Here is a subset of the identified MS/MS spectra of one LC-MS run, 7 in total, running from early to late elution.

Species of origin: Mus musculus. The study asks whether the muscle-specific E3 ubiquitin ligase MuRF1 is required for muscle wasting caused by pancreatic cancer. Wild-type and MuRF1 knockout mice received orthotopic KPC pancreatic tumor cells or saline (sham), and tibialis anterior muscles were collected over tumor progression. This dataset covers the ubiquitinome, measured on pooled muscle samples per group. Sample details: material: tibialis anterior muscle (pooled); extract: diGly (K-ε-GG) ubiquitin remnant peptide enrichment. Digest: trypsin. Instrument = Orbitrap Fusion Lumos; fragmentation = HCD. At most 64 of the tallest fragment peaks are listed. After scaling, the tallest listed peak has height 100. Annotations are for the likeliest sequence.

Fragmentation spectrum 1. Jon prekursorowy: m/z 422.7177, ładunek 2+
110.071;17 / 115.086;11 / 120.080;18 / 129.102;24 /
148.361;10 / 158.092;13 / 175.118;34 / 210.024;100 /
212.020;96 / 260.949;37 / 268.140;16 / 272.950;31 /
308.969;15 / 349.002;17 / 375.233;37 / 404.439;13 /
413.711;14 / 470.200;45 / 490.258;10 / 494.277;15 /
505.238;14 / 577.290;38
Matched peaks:
y1: 175.12
y3: 375.23
y4: 490.26
y5: 577.29
b2: 268.14
b4: 470.20
y1-NH3: 158.09
parent-H2O^2: 413.71
Ranking:
* (pyro)-QRSDLSR - 99%
Modified residues: cyclisation to pyroglutamate on the N-terminus
Order not fixed by the main ion series: Q1-R2, L5-S6

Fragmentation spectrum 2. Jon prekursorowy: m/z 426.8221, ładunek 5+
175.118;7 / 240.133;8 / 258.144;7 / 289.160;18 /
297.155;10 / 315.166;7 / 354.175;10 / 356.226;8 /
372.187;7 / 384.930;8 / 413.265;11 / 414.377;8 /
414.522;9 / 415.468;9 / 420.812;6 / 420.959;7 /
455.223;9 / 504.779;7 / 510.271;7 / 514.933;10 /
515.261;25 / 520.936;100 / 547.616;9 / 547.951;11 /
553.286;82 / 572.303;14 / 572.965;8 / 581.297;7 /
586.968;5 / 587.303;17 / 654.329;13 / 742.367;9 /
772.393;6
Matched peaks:
y1: 175.12
y2: 289.16
y4: 515.26
y11^2: 654.33
y13^3: 520.94
y15^3: 586.97
b2: 372.19
b9^2: 553.29
y13-NH3^2: 772.39
b2-H2O: 354.18
b3-H2O: 455.22
Ranking:
* EK(gg)TPPRPQGQRPEPENR - 90%
Modified residues: a diglycine remnant of ubiquitin on K2
From protein: E3 ubiquitin-protein ligase RNF185 (Rnf185, Q91YT2)
Order not fixed by the main ion series: E1-K2, T3-P4, P5-R6, P7-G9, Q10-E13, P14-E15

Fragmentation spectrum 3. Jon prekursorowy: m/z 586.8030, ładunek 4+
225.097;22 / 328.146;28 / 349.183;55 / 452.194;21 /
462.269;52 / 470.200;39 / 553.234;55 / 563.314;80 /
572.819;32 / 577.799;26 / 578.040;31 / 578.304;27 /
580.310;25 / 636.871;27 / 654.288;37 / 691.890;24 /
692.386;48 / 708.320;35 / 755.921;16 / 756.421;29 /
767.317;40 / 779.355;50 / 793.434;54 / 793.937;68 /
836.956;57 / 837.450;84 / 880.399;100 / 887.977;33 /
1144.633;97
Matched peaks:
y3: 349.18
y4: 462.27
y5: 563.31
y9: 1144.63
y9^2: 572.82
y10^2: 636.87
y13^2: 793.43
y14^2: 836.96
b2: 225.10
b5: 470.20
y11-H2O^2: 691.89
y11-NH3^2: 692.39
y12-H2O^2: 755.92
y12-NH3^2: 756.42
b5-H2O: 452.19
b6-H2O: 553.23
b7-H2O: 654.29
y13^2 iso1: 793.94
Ranking:
* HSSSATTSGQQKPLEK(gg)TISSR - 90%
Modified residues: a diglycine remnant of ubiquitin on K16
From protein: Synemin (Synm, Q70IV5)
Order not fixed by the main ion series: H1-S2, S3-A5, G9-Q11, P13-K16, S19-R21

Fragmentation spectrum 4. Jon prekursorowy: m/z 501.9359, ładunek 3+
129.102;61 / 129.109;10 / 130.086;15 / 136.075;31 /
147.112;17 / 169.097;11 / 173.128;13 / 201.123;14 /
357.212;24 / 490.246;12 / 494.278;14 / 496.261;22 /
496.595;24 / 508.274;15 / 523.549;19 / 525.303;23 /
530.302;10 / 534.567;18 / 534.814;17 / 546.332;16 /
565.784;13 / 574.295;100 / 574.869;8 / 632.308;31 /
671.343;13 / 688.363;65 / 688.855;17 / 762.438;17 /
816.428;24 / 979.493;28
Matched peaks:
y1: 147.11
y8: 979.49
y8^2: 490.25
y10^2: 574.30
b3: 357.21
b5: 525.30
b6: 688.36
b7: 816.43
y1-H2O: 129.10
y1-NH3: 130.09
y10-NH3^2: 565.78
b5-NH3: 508.27
b6-NH3: 671.34
parent-NH3^3: 496.26
int(PA): 169.10
imm Y: 136.08
parent-NH3^3 iso1: 496.60
Ranking:
* KLDPAYQVDRGNK - 90%
Modified residues: none
From protein: Myosin-binding protein C, fast-type (Mybpc2, Q5XKE0)
Order not fixed by the main ion series: K1-D3, P4-A5, V8-N12

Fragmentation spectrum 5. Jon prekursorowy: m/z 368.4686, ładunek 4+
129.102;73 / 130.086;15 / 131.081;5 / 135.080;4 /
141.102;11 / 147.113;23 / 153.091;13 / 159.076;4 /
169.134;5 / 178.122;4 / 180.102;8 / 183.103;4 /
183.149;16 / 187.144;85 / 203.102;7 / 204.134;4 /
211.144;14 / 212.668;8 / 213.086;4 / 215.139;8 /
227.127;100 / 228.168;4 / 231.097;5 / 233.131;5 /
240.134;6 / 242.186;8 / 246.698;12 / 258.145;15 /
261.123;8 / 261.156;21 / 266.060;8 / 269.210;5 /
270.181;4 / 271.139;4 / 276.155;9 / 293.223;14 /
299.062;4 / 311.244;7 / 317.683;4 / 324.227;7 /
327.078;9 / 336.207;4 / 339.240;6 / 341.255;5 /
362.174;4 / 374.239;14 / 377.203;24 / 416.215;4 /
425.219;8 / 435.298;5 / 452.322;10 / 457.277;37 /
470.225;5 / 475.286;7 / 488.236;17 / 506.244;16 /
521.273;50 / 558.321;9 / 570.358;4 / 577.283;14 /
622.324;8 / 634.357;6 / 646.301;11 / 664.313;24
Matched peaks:
y1: 147.11
y2: 276.16
y3: 377.20
y4: 506.24
y5: 577.28
y6: 664.31
b2: 242.19
b3: 339.24
b4: 452.32
y1-H2O: 129.10
y1-NH3: 130.09
y2-H2O: 258.15
y3-H2O^2: 180.10
y4-H2O: 488.24
y6-H2O: 646.30
b4-NH3: 435.30
a3: 311.24
int(PLL): 324.23
Ranking:
* IKPLLK(gg)SAETEK - 98%
Modified residues: a diglycine remnant of ubiquitin on K6
Order not fixed by the main ion series: I1-K2, L5-K6
Further peaks fit a co-eluting peptide: TIM(ox)IGGK/2 at m/z 368.21, with y2 204.13, b2 215.14, y3 261.16, b3 362.17, y4 374.24, y5 521.27, y6 634.36

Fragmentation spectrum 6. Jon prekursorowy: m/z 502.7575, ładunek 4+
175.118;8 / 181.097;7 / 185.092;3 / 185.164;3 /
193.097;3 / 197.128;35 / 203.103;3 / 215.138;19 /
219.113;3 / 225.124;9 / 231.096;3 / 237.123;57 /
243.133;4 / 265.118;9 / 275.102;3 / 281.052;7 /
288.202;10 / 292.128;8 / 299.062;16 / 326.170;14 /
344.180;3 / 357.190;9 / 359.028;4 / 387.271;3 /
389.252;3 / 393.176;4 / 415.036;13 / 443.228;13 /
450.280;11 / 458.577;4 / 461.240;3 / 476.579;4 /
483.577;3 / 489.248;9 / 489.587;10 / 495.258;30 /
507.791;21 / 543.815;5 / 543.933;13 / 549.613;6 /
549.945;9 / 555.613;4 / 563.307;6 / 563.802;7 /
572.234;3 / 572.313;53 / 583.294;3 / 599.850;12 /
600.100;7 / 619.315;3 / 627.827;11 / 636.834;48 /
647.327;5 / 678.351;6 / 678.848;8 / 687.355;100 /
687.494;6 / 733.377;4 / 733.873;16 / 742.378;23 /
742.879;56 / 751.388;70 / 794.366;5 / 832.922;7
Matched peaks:
y1: 175.12
y2: 288.20
y3: 387.27
y6^2: 450.28
y7^2: 507.79
y8^2: 572.31
y9^2: 636.83
y10^2: 687.36
y10^3: 458.58
y11^2: 751.39
y12^2: 832.92
y12^3: 555.61
b2: 243.13
b3: 344.18
y8-H2O^2: 563.31
y8-NH3^2: 563.80
y9-H2O^2: 627.83
y10-H2O^2: 678.35
y10-NH3^2: 678.85
y11-H2O^2: 742.38
y11-NH3^2: 742.88
b2-H2O: 225.12
b3-H2O: 326.17
a2: 215.14
int(TE-CO): 203.10
int(TE): 231.10
int(TY-CO): 237.12
int(TY): 265.12
int(YQ): 292.13
int(K(gg)N): 357.19
int(TYQ): 393.18
Ranking:
* ELTYQTEEDRK(gg)NVLR - 99%
Modified residues: a diglycine remnant of ubiquitin on K11
Order not fixed by the main ion series: E1-L2, R10-N12

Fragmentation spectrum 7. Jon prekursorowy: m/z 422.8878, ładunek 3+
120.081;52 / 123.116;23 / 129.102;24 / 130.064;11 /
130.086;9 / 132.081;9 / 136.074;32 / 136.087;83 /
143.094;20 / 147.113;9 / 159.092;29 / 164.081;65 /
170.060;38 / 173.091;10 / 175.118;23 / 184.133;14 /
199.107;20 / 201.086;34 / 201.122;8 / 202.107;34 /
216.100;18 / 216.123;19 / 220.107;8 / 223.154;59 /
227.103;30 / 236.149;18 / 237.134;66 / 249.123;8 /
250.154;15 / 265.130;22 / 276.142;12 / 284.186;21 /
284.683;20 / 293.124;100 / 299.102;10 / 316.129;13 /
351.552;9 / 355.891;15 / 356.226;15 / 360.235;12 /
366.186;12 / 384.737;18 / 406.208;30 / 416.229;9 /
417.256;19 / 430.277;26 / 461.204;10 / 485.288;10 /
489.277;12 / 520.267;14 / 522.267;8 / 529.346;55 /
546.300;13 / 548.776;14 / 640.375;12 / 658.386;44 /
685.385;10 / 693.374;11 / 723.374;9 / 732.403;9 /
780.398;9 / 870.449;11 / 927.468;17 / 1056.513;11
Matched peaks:
y1: 175.12
y2: 417.26
y3: 546.30
y4: 693.37
y5: 780.40
y6: 927.47
y7: 1056.51
imm F: 120.08
Ranking:
* LPEFSFEK(gg)R - 90%
Modified residues: a diglycine remnant of ubiquitin on K8
From protein: Endoplasmic reticulum junction formation protein lunapark (Lnpk, Q7TQ95)
Order not fixed by the main ion series: L1-P2